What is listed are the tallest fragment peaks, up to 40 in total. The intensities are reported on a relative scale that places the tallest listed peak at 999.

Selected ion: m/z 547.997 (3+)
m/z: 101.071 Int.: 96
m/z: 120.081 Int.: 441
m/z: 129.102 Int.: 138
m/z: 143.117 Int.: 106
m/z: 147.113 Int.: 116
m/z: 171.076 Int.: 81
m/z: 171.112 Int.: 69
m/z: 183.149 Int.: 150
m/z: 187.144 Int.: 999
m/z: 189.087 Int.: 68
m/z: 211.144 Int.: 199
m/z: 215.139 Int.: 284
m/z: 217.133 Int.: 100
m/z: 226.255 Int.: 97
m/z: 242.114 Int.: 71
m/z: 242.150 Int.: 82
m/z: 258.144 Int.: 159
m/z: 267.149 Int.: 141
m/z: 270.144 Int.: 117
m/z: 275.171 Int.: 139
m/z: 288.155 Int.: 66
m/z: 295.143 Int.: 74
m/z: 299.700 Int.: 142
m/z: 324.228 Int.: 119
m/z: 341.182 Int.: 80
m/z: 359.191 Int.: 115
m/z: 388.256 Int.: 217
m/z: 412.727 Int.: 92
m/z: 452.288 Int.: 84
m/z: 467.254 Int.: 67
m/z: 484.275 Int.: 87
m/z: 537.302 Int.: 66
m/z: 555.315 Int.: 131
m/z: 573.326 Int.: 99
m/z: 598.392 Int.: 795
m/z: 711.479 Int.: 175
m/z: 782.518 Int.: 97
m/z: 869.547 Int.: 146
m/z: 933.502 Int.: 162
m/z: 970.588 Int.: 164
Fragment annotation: y1 +K 147.113; y2 +Q 275.171; y3 +I 388.256; y5 +PI 598.392; y5 2+ 299.700; y6 +L 711.479; y7 +A 782.518; y8 +S 869.547; y9 +T 970.588; b2 +TI 215.139; b6 573.326; y1-H2O 129.102; y2-NH3 258.144; b5-H2O 484.275; b6-H2O 555.315; a2 187.144; internal VA-CO 143.117; internal TS-H2O 171.076; internal VA 171.112; internal LP-CO 183.149; internal TS 189.087; internal LP 211.144; internal IQ 242.150; internal TSV-H2O 270.144; internal TSV 288.155; internal LPI 324.228; internal TSVA 359.191; internal PIIQ 452.288; Imm-Q 101.071
Peptide: TITSVAVTSALPIIQK
Certainty: 99%
Other possibilities: -
Mods: none
Theoretical neutral mass: 1640.9713 Da
Backbone bonds with an ion: 10 of 15
Measured neutral mass: 1640.969 Da
Order not fixed by the main ion series: T1-I2, T3-A6, P12-I13

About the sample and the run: Cleaved with trypsin. Data were collected on Orbitrap Exploris 480.